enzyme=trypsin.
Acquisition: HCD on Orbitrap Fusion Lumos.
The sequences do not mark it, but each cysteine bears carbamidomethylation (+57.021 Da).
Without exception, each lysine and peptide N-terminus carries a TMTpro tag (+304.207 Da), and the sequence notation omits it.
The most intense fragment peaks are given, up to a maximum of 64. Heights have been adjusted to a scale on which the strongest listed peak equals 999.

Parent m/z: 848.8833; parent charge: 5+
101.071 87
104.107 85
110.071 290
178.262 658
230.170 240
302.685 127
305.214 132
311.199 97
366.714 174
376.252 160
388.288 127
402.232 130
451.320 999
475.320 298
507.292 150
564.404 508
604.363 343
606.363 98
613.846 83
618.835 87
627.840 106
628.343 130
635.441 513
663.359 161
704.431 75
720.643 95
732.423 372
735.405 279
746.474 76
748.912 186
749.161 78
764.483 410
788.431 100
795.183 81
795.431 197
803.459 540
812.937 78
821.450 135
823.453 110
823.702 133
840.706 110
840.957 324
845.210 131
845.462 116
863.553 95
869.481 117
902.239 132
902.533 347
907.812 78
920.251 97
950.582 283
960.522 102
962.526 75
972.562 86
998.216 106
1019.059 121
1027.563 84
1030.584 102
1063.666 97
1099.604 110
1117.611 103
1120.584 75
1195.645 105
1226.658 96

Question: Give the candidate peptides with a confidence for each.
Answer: GIEQAVQSHAVAEEEARKAHQLWLSVEALK
Match confidence: 99%
Other contenders: n/a

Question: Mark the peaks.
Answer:
451.320  y1
564.404  y2
635.441  y3
764.483  y4
863.553  y5
950.582  y6
1063.666  y7
972.562  y20³⁺
475.320  b2
604.363  b3
732.423  b4
803.459  b5
902.533  b6
1030.584  b7
1117.611  b8
627.840  b9²⁺
663.359  b10²⁺
812.937  b13²⁺
746.474  y4-H2O
1099.604  b8-H2O
618.835  b9-H2O²⁺
704.431  a4
101.071  immonium Q
110.071  immonium H
305.214  tag ion
628.343  b9²⁺ 13C

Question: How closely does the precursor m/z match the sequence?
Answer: With a calculated m/z of 848.8790, the error comes to +5.1 ppm.

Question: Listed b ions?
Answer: b2, b3, b4, b5, b6, b7, b8, b9, b10 and b13.

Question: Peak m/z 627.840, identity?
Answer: The ion b9²⁺ accounts for m/z 627.840: the first 9 residues (GIEQAVQSH), charge 2+.

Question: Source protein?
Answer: MICOS complex subunit Mic60 (Immt, Q8CAQ8), residues 547 to 576.